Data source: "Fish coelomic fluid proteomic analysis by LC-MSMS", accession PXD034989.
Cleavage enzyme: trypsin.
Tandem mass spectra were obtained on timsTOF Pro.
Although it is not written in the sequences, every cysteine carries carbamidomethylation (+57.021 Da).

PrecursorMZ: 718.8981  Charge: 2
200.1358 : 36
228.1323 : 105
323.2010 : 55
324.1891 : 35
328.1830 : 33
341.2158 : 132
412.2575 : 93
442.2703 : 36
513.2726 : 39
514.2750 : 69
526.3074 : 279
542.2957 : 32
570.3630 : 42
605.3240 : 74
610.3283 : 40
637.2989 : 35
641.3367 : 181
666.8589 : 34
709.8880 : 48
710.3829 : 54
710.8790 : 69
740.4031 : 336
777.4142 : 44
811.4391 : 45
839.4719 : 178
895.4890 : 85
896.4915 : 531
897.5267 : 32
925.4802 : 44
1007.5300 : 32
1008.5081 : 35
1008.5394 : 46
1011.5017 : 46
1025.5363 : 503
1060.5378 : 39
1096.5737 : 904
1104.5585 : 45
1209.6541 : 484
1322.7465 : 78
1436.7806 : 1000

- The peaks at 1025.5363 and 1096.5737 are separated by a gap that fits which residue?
  gap=71.0374; residue=alanine (A); residue mass=71.0371

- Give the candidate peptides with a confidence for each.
  1) NLLAEGVVDHLTR (0.99)

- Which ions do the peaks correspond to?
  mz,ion
1436.7806,precursor
1096.5737,y10
896.4915,y8
1025.5363,y9
1209.6541,y11
740.4031,y6
526.3074,y4
641.3367,y5
839.4719,y7
341.2158,b3
228.1323,b2
412.2575,b4
1322.7465,y12
605.3240,y11^2
710.8790,precursor-NH3^2 iso1
710.3829,precursor-NH3^2
709.8880,precursor-H2O^2
513.2726,y9^2
200.1358,a2
324.1891,b3-NH3
1008.5081,y9-NH3
1007.5300,y9-H2O

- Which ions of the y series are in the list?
  y4, y5, y6, y7, y8, y9, y10, y11 and y12.

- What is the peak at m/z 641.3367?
  m/z 641.3367 represents y5, namely the last 5 residues (DHLTR), charge 1+.

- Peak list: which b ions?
  b2, b3 and b4.